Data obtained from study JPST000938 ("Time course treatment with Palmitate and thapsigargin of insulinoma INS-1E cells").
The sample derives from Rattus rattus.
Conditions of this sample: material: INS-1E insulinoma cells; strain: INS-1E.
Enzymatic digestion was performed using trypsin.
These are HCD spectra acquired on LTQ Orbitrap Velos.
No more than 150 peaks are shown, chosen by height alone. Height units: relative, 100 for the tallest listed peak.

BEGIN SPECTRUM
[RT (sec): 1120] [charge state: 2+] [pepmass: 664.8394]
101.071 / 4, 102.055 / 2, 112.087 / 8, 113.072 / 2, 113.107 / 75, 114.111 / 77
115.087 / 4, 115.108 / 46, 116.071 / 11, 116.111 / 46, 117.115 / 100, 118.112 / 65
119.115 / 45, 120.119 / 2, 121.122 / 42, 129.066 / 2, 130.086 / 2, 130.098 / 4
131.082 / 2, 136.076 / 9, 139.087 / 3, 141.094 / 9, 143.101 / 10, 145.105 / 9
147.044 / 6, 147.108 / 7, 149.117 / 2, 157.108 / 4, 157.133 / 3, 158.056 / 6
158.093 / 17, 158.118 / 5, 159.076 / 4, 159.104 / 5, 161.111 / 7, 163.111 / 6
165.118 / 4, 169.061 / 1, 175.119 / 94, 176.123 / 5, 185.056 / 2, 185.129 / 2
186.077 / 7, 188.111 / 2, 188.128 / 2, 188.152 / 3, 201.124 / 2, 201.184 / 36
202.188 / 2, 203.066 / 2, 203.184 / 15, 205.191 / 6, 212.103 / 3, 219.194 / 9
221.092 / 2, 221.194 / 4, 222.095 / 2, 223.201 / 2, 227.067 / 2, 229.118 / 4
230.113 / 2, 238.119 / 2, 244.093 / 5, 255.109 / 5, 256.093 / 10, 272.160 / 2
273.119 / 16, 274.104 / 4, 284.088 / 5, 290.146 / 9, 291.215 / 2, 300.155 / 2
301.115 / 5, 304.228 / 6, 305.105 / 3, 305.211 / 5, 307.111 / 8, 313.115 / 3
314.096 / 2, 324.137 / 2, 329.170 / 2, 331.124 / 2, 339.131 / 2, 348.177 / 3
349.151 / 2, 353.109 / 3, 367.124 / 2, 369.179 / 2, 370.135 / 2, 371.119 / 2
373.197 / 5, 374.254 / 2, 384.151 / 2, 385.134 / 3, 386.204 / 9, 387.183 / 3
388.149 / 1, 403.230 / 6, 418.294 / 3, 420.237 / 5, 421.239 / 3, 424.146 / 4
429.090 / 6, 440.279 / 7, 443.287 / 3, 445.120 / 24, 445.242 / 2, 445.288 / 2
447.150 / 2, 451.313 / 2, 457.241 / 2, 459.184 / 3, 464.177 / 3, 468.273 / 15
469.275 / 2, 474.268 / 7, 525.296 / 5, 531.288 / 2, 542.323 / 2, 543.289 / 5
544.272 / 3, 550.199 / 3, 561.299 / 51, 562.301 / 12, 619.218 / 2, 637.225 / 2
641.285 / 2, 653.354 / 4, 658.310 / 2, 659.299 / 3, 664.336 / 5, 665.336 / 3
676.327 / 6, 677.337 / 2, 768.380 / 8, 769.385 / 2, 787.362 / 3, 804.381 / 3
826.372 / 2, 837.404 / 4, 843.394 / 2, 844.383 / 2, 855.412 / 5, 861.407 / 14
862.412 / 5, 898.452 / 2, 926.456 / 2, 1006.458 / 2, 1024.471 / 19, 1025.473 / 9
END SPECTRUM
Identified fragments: 175.119 = y(1) +R | 290.146 = y(2) +D | 403.230 = y(3) +L | 474.268 = y(4) +A | 561.299 = y(5) +S | 676.327 = y(6) +D | 804.381 = y(7) +Q | 861.407 = y(8) +G | 468.273 = b(1) +(itraq8)-Y | 525.296 = b(2) +G | 653.354 = b(3) +Q | 768.380 = b(4) +D | 855.412 = b(5) +S | 926.456 = b(6) +A | 157.108 = y(1)-H2O | 158.093 = y(1)-NH3 | 273.119 = y(2)-NH3 | 386.204 = y(3)-NH3 | 457.241 = y(4)-NH3 | 543.289 = y(5)-H2O | 544.272 = y(5)-NH3 | 658.310 = y(6)-H2O | 659.299 = y(6)-NH3 | 787.362 = y(7)-NH3 | 843.394 = y(8)-H2O | 844.383 = y(8)-NH3 | 837.404 = b(5)-H2O | 440.279 = a(1) | 898.452 = a(6) | 131.082 = internal SA-CO | 157.133 = internal AL-CO | 159.076 = internal SA | 185.056 = internal DS-H2O | 185.129 = internal AL | 201.124 = internal LD-CO | 203.066 = internal DS | 229.118 = internal LD | 244.093 = internal QD | 256.093 = internal DSA-H2O | 272.160 = internal SAL | 274.104 = internal DSA | 300.155 = internal ALD | 301.115 = internal GQD | 313.115 = internal QDS-H2O | 331.124 = internal QDS | 387.183 = internal DSAL | 388.149 = internal GQDS | 101.071 = imm Q | 112.087 = imm R-NH3 | 136.076 = imm Y | 305.211 = intact tag | 113.107 = tag reporter | 114.111 = tag reporter | 115.108 = tag reporter | 116.111 = tag reporter | 117.115 = tag reporter | 118.112 = tag reporter | 119.115 = tag reporter | 120.119 = tag reporter | 121.122 = tag reporter | 176.123 = y(1) M+1 | 469.275 = b(1) M+1 | 562.301 = y(5) M+1 | 677.337 = y(6) M+1 | 769.385 = b(4) M+1 | 862.412 = y(8) M+1
Proposed peptide: (itraq8)-YGQDSALDR (prob. 99%)
Mods: an iTRAQ 8-plex tag on the N-terminus | Calculated monoisotopic mass: 1327.6675 Da | Precursor mass error: -2.4 ppm | Bonds covered: 8 of 8 | Observed mass: 1327.664 Da | Residues the ladder does not order: none